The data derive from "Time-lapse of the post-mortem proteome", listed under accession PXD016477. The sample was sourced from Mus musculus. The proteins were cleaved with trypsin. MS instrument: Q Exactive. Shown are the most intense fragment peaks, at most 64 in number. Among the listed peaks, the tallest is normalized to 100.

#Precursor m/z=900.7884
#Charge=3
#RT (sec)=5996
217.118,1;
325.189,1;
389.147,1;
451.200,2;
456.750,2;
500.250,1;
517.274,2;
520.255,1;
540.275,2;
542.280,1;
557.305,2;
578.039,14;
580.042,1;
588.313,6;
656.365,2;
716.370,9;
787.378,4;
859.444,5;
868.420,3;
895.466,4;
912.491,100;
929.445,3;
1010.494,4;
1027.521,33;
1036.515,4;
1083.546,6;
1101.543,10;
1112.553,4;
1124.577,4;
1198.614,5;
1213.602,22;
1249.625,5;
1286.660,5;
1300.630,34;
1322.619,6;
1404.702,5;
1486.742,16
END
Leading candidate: LVTDQVTENTLSVSWDPVQANIDR (90%)
Mass error: +1.2 ppm
Intensity explained: 78%
Cleavages seen: 10 of 23
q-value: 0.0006
Protein: Tenascin-N (Tnn, Q80Z71)
Species: Mus musculus
Peptide ends: one end was not made by the enzyme
Residues the ladder does not order: L1-V6, T7-T10, S12-V13, P17-V18, N21-R24
Peak assignments:
y4 517.274
y5 588.313
y6 716.370
y8 912.491
y8(2+) 456.750
y9 1027.521
y10 1213.602
y11 1300.630
y13 1486.742
b6 656.365
b10 1101.543
y4-NH3 500.250
y8-NH3 895.466
y9-NH3 1010.494
b5-NH3 540.275
b10-H2O 1083.546
internal-PVQ 325.189
internal-SWD 389.147